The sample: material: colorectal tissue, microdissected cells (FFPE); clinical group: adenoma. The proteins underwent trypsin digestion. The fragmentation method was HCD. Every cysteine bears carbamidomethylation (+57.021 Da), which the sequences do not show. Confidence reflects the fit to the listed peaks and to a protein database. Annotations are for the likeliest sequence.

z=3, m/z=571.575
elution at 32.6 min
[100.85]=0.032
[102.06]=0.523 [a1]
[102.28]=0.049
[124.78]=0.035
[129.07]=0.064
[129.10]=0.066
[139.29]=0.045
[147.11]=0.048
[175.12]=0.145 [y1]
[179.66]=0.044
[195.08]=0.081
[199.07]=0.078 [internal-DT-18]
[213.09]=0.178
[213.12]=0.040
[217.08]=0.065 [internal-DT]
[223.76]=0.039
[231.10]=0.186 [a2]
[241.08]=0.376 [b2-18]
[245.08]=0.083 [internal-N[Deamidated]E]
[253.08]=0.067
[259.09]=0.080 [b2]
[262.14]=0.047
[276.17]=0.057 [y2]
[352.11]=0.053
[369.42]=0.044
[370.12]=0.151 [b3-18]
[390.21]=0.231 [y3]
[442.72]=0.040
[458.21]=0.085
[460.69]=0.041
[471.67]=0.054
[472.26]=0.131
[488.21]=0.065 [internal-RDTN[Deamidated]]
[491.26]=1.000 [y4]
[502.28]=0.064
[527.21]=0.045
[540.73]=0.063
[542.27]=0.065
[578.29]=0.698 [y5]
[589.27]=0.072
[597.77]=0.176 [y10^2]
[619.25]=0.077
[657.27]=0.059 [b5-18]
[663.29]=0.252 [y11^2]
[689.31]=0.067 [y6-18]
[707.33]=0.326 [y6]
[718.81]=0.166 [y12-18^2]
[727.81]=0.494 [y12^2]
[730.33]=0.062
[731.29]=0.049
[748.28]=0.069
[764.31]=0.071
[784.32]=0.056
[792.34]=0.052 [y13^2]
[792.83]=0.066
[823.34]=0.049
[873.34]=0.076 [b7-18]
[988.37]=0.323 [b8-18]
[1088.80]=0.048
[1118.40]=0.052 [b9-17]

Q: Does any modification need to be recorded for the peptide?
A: The answer is yes: deamidation on N8.

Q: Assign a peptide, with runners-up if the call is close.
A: EEEMRDTN[Deamidated]ESTNTR
Match probability: 99%